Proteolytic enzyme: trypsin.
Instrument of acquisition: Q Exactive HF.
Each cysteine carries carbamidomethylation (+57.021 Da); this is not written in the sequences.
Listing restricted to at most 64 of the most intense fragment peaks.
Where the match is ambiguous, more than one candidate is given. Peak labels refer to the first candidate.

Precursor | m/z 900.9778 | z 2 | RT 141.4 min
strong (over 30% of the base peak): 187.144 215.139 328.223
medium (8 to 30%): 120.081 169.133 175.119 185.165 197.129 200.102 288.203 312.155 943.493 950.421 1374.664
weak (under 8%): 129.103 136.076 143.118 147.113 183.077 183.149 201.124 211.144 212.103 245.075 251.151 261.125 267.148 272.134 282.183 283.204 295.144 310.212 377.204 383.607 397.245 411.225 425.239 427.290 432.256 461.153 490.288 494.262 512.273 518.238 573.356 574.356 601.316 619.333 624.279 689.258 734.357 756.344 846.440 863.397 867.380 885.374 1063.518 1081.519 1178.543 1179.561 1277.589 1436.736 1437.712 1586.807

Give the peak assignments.
129.103 = y1-H2O+, 147.113 = y1+, 187.144 = a2+, 197.129 = b2-H2O+, 201.124 = int IS, 215.139 = b2+, 245.075 = int ED, 310.212 = b3-H2O+, 312.155 = int PVD, 328.223 = b3+, 377.204 = y3+, 411.225 = int VPVD, 425.239 = int PVDI, 427.290 = b4+, 461.153 = int SEDE, 490.288 = y4+, 512.273 = int PVDIS, 601.316 = y5-H2O+, 619.333 = y5+, 734.357 = y6+, 863.397 = y7+, 950.421 = y8+, 1063.518 = y9+, 1178.543 = y10+, 1374.664 = y12+, 1586.807 = y14+

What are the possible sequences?
TILVPVDISEDELTEK
Est. probability: 99%
Also possible: n/a

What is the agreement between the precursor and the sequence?
Error +0.3 ppm vs. calculated m/z 900.9775.

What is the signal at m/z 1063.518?
The ion observed at m/z 1063.518 is y9+. It represents the last 9 residues (ISEDELTEK), charge 1+.